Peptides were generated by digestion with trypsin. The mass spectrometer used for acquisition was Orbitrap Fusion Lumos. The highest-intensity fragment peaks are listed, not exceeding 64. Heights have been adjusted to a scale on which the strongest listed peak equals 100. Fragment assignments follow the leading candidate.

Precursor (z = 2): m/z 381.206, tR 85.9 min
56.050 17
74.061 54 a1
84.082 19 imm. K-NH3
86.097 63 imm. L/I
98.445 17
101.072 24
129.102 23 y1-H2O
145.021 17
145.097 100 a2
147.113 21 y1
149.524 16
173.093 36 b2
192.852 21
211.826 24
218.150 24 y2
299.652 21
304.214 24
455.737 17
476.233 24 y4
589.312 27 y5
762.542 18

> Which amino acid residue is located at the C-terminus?
The residue is lysine (K).

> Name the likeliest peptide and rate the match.
- TAIEEAK [0.95]

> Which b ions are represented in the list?
b2.

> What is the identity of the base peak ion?
m/z 145.097 is due to a2, that is, the first 2 residues (TA), charge 1+, minus CO.

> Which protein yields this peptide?
CCHC-type domain-containing protein (AWC38_SpisGene20283, A0A2B4RCX6), residues 300 to 306; number of other genes with the same peptide: 1.

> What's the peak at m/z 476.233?
Peak m/z 476.233 -> y4: the last 4 residues (EEAK), charge 1+.